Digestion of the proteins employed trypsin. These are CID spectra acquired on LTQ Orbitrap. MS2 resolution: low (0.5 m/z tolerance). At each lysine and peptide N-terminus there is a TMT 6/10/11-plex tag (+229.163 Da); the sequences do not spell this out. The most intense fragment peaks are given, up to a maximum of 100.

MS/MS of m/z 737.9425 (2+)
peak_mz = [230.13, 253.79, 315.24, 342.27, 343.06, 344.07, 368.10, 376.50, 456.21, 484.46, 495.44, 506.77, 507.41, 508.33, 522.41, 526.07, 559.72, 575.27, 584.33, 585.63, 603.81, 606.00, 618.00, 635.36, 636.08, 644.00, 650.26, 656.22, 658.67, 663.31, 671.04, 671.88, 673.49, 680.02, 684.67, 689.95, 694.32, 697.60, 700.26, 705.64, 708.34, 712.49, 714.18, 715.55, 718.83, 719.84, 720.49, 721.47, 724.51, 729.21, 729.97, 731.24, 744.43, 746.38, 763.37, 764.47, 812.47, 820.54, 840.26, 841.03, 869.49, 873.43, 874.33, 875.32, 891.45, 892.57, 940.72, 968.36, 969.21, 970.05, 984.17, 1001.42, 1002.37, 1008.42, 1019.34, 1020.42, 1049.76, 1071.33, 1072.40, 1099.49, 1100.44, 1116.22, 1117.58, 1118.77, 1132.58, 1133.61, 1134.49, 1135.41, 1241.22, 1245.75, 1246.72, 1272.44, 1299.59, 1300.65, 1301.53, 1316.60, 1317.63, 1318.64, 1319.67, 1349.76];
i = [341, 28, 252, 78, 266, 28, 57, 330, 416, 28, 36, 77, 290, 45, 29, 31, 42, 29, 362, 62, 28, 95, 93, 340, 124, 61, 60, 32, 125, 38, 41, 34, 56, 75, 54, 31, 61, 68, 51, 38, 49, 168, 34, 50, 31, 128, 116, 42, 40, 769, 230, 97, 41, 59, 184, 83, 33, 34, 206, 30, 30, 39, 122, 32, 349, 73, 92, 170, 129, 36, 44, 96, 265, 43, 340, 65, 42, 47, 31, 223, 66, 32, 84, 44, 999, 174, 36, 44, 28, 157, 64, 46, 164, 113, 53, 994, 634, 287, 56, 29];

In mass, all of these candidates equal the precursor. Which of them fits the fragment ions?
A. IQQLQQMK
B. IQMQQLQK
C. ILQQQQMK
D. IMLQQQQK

Option C. Matched b and y ion counts: 10 for A, 6 for B, 14 for C and 6 for D.

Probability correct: 0.99
Fragment annotation: 315.24: a1; 343.06: b1; 376.50: y1; 456.21: b2; 507.41: y2; 508.33: y2 isotope; 584.33: b3; 635.36: y3; 694.32: b4-H2O; 712.49: b4; 729.21: p-H2O++; 746.38: y4-NH3; 763.37: y4; 764.47: y4 isotope; 812.47: a5; 840.26: b5; 874.33: y5-NH3; 875.32: y5-NH3 isotope; 891.45: y5; 892.57: y5 isotope; 968.36: b6; 969.21: b6 isotope; 1002.37: y6-NH3; 1019.34: y6; 1020.42: y6 isotope; 1099.49: b7; 1100.44: b7 isotope; 1132.58: y7; 1133.61: y7 isotope